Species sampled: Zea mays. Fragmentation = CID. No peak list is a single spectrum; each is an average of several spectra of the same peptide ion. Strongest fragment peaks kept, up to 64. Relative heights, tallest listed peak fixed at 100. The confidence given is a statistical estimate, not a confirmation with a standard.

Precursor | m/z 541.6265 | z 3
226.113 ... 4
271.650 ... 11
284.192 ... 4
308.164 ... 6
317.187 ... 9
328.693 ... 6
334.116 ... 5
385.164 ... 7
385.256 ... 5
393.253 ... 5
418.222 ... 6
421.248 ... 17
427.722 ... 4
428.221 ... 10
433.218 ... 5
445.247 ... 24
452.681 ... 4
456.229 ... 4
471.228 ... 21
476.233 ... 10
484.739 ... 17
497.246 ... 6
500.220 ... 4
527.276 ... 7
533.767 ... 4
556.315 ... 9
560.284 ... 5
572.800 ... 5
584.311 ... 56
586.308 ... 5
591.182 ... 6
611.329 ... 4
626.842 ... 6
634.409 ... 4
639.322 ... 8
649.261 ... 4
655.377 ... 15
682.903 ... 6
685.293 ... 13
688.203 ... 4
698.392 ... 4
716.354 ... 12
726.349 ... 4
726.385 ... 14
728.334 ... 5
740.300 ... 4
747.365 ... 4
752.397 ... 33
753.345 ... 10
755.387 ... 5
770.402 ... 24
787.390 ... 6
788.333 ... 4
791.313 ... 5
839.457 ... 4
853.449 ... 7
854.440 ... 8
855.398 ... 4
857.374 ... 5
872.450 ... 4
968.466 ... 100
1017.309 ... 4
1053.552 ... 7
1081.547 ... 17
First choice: LGLHYPATDIPQAAR (weak, 50%); IGLHYPATDIPQAAR (weak, 50%)
Fragment annotation (best match): 317.19 y3; 445.25 y4; 271.65 y5^2; 655.38 y6; 770.40 y7; 755.39 y14^2; 284.19 b3; 421.25 b4; 584.31 b5; 752.40 b7; 853.45 b8; 968.47 b9; 484.74 b9^2; 1081.55 b10; 428.22 y4-NH3; 418.22 b8-H2O^2; 716.35 b14-NH3^2; 393.25 a4; 556.32 a5; 1053.55 a10; 226.11 int(PQ); 308.16 int(GLH); 385.16 int(PATD); 471.23 int(GLHY)